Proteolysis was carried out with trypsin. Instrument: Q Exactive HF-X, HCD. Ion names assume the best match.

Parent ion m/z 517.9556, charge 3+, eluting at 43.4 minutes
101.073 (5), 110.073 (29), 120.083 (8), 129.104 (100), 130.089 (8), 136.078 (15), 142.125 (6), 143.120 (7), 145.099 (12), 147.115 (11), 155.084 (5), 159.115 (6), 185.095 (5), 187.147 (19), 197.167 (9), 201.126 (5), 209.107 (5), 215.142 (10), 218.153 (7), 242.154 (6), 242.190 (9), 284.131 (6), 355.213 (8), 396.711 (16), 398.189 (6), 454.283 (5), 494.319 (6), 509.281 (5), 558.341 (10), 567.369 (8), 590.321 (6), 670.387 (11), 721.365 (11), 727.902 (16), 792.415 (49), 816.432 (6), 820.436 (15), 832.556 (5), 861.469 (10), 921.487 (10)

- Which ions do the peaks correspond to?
  147.115	y1 +K
218.153	y2 +A
355.213	y3 +H
454.283	y4 +V
567.369	y5 +I
670.387	y12++
727.902	y13++ +D
129.104	y1-H2O
130.089	y1-NH3
201.126	y2-NH3
590.321	b11-H2O++
185.095	a2
110.073	imm(H)
120.083	imm(F)

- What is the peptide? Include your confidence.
  PDFRPGDTVIVHAK 99%

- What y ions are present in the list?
  y1, y2, y3, y4, y5, y12 and y13.

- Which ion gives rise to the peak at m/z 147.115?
  m/z: 147.115 | Ion: y1 | Description: the last residue (K), charge 1+

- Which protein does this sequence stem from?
  Large ribosomal subunit protein bL19 (rplS, A0A1D2L9U0, Brochothrix thermosphacta), residues 17 to 30.

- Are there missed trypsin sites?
  None were missed.